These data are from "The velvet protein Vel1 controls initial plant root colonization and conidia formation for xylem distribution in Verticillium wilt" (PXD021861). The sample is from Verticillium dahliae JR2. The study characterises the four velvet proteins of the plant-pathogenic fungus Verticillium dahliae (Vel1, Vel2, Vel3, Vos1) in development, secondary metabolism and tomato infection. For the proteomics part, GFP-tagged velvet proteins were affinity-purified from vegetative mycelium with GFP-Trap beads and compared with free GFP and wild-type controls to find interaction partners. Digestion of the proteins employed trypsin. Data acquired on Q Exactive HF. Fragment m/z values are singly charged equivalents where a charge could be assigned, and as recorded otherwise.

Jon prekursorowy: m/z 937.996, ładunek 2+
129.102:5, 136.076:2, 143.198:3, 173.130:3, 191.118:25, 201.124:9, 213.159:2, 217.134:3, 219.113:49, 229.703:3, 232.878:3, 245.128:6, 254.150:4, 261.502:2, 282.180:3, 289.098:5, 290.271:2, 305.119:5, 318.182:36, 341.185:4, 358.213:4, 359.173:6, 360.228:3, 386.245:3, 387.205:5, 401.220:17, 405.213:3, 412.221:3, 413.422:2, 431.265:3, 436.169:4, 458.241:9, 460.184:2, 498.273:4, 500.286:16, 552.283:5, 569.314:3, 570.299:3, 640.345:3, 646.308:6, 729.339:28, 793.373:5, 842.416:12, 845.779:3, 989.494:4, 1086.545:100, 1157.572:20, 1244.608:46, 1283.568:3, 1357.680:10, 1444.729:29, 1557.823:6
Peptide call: AFVLSLSAPFIC[Carbamidomethyl]QFFK, 99%
Modified residues: carbamidomethylation on C12
Chemical formula: C92H135N19O21S
Calculated mass: 1873.9801 Da
Cleavages seen: 11 of 15
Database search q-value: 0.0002
Order not shown by the fragments: A1-F2, Q13-K16
Assigned peaks: 129.102 -> y1-18, 173.130 -> LS-28 internal, 191.118 -> a2, 201.124 -> LS internal, 213.159 -> VL internal, 217.134 -> PF-28 internal, 219.113 -> b2, 245.128 -> PF internal, 289.098 -> C[Carbamidomethyl]Q internal, 318.182 -> b3, 358.213 -> PFI internal, 360.228 -> FVL internal, 431.265 -> b4, 436.169 -> C[Carbamidomethyl]QF internal, 500.286 -> b5-18, 552.283 -> y4-17, 569.314 -> y4, 729.339 -> y5, 793.373 -> PFIC[Carbamidomethyl]QF internal, 842.416 -> y6, 989.494 -> y7, 1086.545 -> y8, 1157.572 -> y9, 1244.608 -> y10, 1357.680 -> y11, 1444.729 -> y12, 1557.823 -> y13